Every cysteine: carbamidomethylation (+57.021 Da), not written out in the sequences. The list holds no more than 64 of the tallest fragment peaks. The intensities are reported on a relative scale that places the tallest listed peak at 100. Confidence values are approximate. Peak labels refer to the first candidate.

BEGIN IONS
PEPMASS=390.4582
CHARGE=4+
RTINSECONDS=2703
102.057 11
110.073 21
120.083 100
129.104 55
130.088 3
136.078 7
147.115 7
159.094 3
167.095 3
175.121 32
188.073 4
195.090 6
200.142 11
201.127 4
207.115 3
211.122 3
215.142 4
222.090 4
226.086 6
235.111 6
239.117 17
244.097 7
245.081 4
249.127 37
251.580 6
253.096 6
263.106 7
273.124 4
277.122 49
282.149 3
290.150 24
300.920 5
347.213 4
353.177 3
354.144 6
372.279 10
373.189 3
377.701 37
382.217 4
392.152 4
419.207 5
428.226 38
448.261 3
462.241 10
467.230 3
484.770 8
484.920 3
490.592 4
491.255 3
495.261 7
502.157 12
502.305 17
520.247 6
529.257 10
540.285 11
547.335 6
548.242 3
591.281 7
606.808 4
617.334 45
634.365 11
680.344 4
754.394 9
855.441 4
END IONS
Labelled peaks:
102.057  Imm-E
110.073  Imm-H
120.083  Imm-F
175.121  y1
200.142  b2
211.122  internal TH-28
215.142  internal LT
235.111  internal FD-28
239.117  internal TH
245.081  internal DE
253.096  internal HD
263.106  internal FD
273.124  y2-17
290.150  y2
347.213  b3
353.177  b9^3+
354.144  internal THD
377.701  y6^2+
392.152  internal FDE
428.226  y7^2+
462.241  b4
467.230  internal LTHD
484.770  y8^2+
502.305  y4
520.247  internal KFDE
529.257  b9^2+
540.285  y9-18^2+
591.281  b5
606.808  y10^2+
617.334  y5
680.344  y11^2+
754.394  y6
855.441  y7
Best candidate: AKFDELTHDLVDR (99%)
Modified residues: none
Chemical formula: C68H107N19O23
Calculated monoisotopic mass: 1557.7787 Da
Precursor mass error: +16.0 ppm
Cleavages seen: 10 of 12
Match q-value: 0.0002
Precursor neutral mass: 1557.804 Da
Order taken from the database: A1-K2, L10-V11

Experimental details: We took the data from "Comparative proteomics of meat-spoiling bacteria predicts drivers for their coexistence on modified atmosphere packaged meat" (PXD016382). Digestion protease: trypsin. Instrument: Q Exactive HF-X; fragmentation: HCD.